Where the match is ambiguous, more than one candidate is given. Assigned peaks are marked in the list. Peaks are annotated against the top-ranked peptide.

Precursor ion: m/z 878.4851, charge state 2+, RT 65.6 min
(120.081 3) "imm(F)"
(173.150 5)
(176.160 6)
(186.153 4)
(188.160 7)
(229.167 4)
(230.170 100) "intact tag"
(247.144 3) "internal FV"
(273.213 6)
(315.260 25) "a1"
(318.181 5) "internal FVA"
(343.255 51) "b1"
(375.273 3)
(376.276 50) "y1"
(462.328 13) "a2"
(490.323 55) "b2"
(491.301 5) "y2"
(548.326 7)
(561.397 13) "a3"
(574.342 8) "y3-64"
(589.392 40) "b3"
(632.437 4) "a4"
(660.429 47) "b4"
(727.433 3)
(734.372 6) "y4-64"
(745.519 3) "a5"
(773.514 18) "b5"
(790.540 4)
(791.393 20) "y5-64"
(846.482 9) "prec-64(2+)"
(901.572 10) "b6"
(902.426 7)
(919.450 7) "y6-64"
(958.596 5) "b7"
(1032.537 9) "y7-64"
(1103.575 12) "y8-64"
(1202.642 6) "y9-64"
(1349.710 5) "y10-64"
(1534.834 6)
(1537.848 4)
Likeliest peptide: [TMT6plex]-LFVALQGC[Carbamidomethyl]M[Oxidation]DK[TMT6plex], probability 99%
Formula: C72[13C]8H132N16[15N]2O21S2; Theoretical neutral mass: 1754.9465 Da; Precursor mass error: +5.2 ppm; Matched intensity: 89%; Bond coverage: 9 of 10; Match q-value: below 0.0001; Protein match: Very long-chain specific acyl-CoA dehydrogenase, mitochondrial (Acadvl, P50544); Location: 471-481; Taxon: Mus musculus

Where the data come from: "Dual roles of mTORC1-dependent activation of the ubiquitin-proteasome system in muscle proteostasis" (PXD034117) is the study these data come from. The biological material was derived from Mus musculus. Sample conditions: material: skeletal muscle. Protease used: trypsin. Instrument of acquisition: Q Exactive HF.